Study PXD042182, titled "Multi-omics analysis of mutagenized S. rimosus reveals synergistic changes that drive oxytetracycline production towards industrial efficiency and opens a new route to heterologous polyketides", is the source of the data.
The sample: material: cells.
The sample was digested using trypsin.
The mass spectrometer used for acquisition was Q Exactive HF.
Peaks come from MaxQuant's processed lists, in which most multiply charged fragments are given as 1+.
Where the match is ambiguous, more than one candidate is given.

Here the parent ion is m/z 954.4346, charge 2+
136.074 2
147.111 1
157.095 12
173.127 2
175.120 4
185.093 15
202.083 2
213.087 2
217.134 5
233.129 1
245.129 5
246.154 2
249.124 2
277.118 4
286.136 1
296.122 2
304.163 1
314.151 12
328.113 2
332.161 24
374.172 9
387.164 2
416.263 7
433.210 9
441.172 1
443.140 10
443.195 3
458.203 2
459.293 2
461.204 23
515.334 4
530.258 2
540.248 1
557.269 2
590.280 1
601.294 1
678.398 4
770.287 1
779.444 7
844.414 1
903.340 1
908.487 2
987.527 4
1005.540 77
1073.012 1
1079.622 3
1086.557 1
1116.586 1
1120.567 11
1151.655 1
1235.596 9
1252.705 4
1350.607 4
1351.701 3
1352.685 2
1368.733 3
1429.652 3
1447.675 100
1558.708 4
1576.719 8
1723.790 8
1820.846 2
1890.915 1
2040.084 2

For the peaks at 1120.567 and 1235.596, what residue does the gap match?
With a residue mass of 115.027, aspartate (D) matches the gap of 115.029.

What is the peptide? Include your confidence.
SPFEPDDDPETYVGLAR 99%

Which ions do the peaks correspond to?
1447.68  y13
1005.54  y9
332.16  b3
461.20  b4
185.09  b2
314.15  b3-18
157.10  a2
1120.57  y10
443.14  internal PDDD
374.17  internal PFE
1235.60  y11
433.21  a4
1576.72  y14
1723.79  y15
416.26  y4
779.44  y7
245.13  internal PF
217.13  internal PF-28
175.12  y1
987.53  y9-18
515.33  y5
678.40  y6
277.12  internal FE
1558.71  y14-18
443.20  b4-18
1429.65  y13-18
908.49  y8
246.15  y2
213.09  internal PD
249.12  internal FE-28
328.11  internal PDD
1820.85  y16
136.07  Imm-Y
903.34  b8
540.25  b5-18
304.16  a3
590.28  internal PETYV